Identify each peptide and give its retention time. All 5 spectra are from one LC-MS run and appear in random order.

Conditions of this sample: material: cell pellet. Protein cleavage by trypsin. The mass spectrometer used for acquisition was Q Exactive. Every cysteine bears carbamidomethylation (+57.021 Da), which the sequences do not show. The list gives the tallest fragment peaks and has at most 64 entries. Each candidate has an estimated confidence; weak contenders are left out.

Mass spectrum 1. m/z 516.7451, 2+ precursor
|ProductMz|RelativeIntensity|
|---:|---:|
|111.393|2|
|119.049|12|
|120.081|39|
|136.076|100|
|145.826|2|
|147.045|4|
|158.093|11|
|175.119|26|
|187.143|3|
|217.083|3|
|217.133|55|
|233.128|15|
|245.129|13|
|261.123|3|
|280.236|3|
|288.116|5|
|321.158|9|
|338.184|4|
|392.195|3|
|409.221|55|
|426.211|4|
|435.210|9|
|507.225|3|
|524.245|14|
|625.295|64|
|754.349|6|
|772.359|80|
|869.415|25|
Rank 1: YPFTDAYR
Probability correct: 99%
Assignments:
120.08 → Imm-F
136.08 → Imm-Y
158.09 → y1-NH3
175.12 → y1
217.08 → internal-TD
217.13 → internal-PF-CO
233.13 → a2
245.13 → internal-PF
261.12 → b2
321.16 → y2-NH3
338.18 → y2
392.20 → y3-NH3
409.22 → y3
426.21 → y7-H2O++
435.21 → y7++
507.23 → y4-NH3
524.25 → y4
625.30 → y5
754.35 → y6-H2O
772.36 → y6
869.42 → y7
Eluted at 43.5 min

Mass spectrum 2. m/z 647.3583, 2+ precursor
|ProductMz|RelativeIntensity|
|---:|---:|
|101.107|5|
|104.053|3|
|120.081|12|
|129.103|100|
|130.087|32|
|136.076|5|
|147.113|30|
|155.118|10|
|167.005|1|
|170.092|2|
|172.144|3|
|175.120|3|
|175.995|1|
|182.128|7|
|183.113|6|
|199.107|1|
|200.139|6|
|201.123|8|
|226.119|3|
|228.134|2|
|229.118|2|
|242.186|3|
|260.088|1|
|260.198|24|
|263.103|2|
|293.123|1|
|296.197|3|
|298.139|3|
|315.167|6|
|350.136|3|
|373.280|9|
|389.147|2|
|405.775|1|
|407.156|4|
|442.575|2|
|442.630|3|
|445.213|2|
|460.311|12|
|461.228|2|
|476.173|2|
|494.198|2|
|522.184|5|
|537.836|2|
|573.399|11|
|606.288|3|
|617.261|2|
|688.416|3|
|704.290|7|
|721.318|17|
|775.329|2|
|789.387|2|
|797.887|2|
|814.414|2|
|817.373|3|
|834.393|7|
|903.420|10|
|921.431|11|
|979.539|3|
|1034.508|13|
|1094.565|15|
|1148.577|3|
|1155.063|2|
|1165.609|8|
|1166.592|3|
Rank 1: KADGSFDLSLLK
Probability correct: 99%
Assignments:
101.11 → a1
120.08 → Imm-F
129.10 → y1-H2O
130.09 → y1-NH3
147.11 → y1
172.14 → a2
182.13 → b2-H2O
183.11 → b2-NH3
200.14 → b2
201.12 → internal-LS
229.12 → internal-DL
242.19 → y2-H2O
260.09 → internal-DGS
260.20 → y2
263.10 → internal-FD
298.14 → b3-NH3
315.17 → b3
350.14 → internal-SFD
373.28 → y3
407.16 → internal-DGSF
460.31 → y4
461.23 → b9++
573.40 → y5
606.29 → b6
688.42 → y6
704.29 → b7-NH3
721.32 → b7
817.37 → b8-NH3
834.39 → b8
903.42 → b9-H2O
921.43 → b9
979.54 → y9
1034.51 → b10
1094.57 → y10
1148.58 → y11-NH3
1165.61 → y11
Eluted at 52.7 min

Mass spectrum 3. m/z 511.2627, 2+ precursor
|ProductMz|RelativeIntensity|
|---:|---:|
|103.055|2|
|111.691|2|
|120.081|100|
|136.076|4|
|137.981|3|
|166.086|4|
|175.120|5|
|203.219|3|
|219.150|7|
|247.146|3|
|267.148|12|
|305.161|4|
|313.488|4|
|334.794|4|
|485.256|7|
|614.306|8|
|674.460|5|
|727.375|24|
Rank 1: FFIEYFR
Probability correct: 85%
Assignments:
120.08 → Imm-F
136.08 → Imm-Y
175.12 → y1
267.15 → a2
305.16 → y2-NH3
485.26 → y3
727.38 → y5
Eluted at 64.6 min

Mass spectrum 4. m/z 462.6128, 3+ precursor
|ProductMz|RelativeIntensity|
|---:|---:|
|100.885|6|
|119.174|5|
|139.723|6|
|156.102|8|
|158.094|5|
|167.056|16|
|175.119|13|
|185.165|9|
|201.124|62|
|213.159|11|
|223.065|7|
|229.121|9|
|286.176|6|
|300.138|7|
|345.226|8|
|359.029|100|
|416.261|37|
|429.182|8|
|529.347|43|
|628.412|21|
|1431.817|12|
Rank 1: DIMSVVLVIAVAR
Probability correct: 99%
Assignments:
158.09 → y1-NH3
175.12 → y1
185.17 → internal-VL-CO
201.12 → a2
213.16 → internal-VL
229.12 → b2
286.18 → internal-SVV
345.23 → y3
416.26 → y4
429.18 → b4-H2O
529.35 → y5
628.41 → y6
Eluted at 89.5 min

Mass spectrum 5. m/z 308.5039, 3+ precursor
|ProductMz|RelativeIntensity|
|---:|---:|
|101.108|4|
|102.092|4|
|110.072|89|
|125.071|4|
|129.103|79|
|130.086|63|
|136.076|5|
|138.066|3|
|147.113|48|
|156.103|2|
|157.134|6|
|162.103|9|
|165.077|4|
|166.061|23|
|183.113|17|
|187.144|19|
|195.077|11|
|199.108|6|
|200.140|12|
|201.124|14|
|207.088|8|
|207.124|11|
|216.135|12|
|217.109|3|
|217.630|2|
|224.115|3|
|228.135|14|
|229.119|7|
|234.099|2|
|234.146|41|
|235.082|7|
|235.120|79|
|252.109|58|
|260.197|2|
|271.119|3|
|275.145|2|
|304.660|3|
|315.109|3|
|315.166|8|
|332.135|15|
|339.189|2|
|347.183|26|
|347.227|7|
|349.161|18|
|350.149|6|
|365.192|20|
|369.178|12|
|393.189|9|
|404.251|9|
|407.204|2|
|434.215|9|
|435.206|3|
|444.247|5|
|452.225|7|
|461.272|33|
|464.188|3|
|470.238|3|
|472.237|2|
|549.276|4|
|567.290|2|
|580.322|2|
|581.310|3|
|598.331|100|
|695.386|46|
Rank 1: IDPHNLSK
Probability correct: 99%
Assignments:
101.11 → Imm-K
110.07 → Imm-H
129.10 → y1-H2O
130.09 → y1-NH3
147.11 → y1
200.14 → internal-NL-CO
201.12 → a2
207.12 → internal-PH-CO
216.14 → y2-H2O
224.12 → internal-HN-CO
228.14 → internal-NL
229.12 → b2
234.15 → y2
235.12 → internal-PH
252.11 → internal-HN
315.17 → internal-NLS
339.19 → y6-H2O++
347.23 → y3
349.16 → internal-PHN
350.15 → internal-DPH
365.19 → internal-HNL
444.25 → y4-NH3
452.23 → internal-HNLS
461.27 → y4
464.19 → internal-DPHN
549.28 → internal-PHNLS
580.32 → y5-H2O
581.31 → y5-NH3
598.33 → y5
695.39 → y6
Eluted at 22.1 min